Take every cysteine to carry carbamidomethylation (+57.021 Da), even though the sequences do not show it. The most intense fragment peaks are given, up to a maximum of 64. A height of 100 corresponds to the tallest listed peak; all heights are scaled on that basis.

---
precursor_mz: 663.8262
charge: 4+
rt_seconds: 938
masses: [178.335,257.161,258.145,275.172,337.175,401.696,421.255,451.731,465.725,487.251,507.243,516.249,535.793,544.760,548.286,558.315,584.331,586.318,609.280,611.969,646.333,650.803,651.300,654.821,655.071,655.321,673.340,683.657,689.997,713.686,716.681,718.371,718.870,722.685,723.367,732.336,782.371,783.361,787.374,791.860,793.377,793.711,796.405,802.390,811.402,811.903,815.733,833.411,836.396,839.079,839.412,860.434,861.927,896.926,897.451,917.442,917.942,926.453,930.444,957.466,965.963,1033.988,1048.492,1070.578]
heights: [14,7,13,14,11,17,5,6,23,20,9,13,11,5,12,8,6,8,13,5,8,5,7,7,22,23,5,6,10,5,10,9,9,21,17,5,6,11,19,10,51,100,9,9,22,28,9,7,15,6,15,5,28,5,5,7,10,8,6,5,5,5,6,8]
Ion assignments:
* 275.172 = y2
* 487.251 = y4
* 586.318 = y5
* 860.434 = y7
* 1070.578 = y9
* 535.793 = y9^2
* 718.371 = y12^2
* 811.402 = y14^2
* 861.927 = y15^2
* 782.371 = y20^3
* 839.079 = y22^3
* 421.255 = b4
* 558.315 = b5
* 673.340 = b6
* 337.175 = b6^2
* 802.390 = b7
* 401.696 = b7^2
* 930.444 = b8
* 465.725 = b8^2
* 516.249 = b9^2
* 544.760 = b10^2
* 609.280 = b11^2
* 791.860 = b14^2
* 896.926 = b16^2
* 1033.988 = b18^2
* 722.685 = b19^3
* 793.377 = b21^3
* 257.161 = y2-18
* 258.145 = y2-17
* 917.442 = y16-17^2
* 507.243 = b9-18^2
* 650.803 = b12-18^2
* 732.336 = b13-18^2
* 584.331 = internal-PLHHV
* 651.300 = b12-18^2+i
* 718.870 = y12^2+i
* 793.711 = b21^3+i
* 811.903 = y14^2+i
* 839.412 = y22^3+i
* 917.942 = y16-17^2+i
Proposed sequence: HAVLHDEQTGETYTPLHHVPDQK (confidence 99%)
Modifications: none
Formula: C116H174N34O38
Neutral mass: 2651.276 Da
Order not shown by the fragments: A2-V3, T12-T14, P15-L16, P20-D21, Q22-K23

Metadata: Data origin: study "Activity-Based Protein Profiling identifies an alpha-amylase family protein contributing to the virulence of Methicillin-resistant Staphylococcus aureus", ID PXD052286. The sample originates from Staphylococcus aureus. The sample: strain: USA300 JE2; material: cells; medium: tryptic soy agar with 100 mM MgCl2; time: 24 h growth; extract: streptavidin enrichment of probe-labelled proteins. Proteolysis: trypsin. Fragmentation: CID; instrument: LTQ Orbitrap.